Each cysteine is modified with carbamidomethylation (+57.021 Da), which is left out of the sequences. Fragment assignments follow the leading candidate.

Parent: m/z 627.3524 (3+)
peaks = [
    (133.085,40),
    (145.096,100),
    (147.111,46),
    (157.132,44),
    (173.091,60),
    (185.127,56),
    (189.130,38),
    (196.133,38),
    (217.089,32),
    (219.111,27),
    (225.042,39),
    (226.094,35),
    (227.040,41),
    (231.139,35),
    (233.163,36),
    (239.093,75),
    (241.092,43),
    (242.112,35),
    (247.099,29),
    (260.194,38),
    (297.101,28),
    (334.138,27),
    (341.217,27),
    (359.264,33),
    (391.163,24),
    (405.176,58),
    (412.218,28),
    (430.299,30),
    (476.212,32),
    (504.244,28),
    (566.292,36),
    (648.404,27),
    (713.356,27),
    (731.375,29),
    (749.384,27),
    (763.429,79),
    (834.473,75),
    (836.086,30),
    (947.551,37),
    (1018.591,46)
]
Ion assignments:
- 147.11: y1 +K
- 260.19: y2 +L
- 359.26: y3 +V
- 430.30: y4 +A
- 648.40: y6 +AF
- 763.43: y7 +D
- 834.47: y8 +A
- 947.55: y9 +L
- 1018.59: y10 +A
- 173.09: b2 +TA
- 749.38: b8
- 242.11: b3-H2O
- 731.38: b8-H2O
- 145.10: a2
- 157.13: int IA-CO
- 185.13: int IA
- 219.11: int AF
- 334.14: int DAF
- 405.18: int ADAF
Assignment: TASITGAFIALADAFAVLK
Certainty: firm
Could also be: nothing close
PTMs: none
Chemical formula: C88H142N20O25
Theoretical neutral mass: 1879.0455 Da
Explained intensity: 54%
Residues whose order the peaks leave open: T1-A2, S3-F8, A14-F15

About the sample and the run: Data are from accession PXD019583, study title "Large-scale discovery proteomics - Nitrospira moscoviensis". Sample origin: Nitrospira moscoviensis. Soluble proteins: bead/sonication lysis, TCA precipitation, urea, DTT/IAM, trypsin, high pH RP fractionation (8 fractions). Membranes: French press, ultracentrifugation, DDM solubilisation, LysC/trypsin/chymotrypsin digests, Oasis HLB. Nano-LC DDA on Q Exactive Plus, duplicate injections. Proteins were subjected to digestion with trypsin.